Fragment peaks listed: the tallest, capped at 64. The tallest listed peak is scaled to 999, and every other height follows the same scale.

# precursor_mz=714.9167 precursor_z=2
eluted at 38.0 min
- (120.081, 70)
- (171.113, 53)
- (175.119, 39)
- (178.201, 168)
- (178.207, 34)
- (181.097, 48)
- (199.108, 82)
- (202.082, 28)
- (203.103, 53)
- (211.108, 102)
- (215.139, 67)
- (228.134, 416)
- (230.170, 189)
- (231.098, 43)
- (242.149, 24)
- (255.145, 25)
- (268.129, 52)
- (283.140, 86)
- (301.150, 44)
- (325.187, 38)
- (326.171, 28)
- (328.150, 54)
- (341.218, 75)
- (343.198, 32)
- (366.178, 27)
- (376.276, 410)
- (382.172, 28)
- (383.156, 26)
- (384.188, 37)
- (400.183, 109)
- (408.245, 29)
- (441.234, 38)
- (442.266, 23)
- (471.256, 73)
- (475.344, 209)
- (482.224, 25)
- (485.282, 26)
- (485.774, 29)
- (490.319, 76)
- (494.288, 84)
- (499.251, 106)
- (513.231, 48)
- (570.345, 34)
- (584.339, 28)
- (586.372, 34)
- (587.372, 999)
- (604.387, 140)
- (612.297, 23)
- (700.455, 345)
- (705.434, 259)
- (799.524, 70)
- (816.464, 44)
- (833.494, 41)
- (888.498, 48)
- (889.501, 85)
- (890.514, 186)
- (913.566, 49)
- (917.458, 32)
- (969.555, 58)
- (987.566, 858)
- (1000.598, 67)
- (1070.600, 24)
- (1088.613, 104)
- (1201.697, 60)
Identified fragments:
internal TP-CO	171.113
internal TP-H2O	181.097
internal TP	199.108
internal TE-CO	203.103
b2-NH3	211.108
internal LT	215.139
b2	228.134
whole tag	230.170
internal TE	231.098
internal QL	242.149
internal PGQ	283.140
internal QLT-H2O	325.187
b3	341.218
internal QLT	343.198
y1	376.276
internal TPGQ	384.188
y5-H2O++	408.245
b4	442.266
y2	475.344
y7-H2O++	485.282
y7-NH3++	485.774
y7++	494.288
internal PGQTE	513.231
y3-H2O	586.372
y3	604.387
internal PGQTEV	612.297
y4	705.434
y5-NH3	816.464
y5	833.494
y6	890.514
y7-H2O	969.555
y7	987.566
y8-H2O	1070.600
y8	1088.613
y9	1201.697
Top hit: VQLTPGQTEVK[TMT6plex] (prob. 99%)
Modified residues: a TMT 6/10/11-plex tag on K11
Theoretical neutral mass: 1427.8187 Da
Protein match: E3 ubiquitin-protein ligase UBR4 (Ubr4, A2AN08)
Species: Mus musculus

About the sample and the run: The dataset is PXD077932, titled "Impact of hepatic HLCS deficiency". Sample organism: Mus musculus. Sample details: run type: fraction series; material: liver; genotype: Hlcs floxed; time: 24 h fasted; tmt mix: eGFP-injected control and iCre-injected Hlcs liver knockout; fraction: 22. Peptides were produced with trypsin as the protease. The mass spectrometer used was Orbitrap Fusion Lumos, with HCD as the fragmentation method.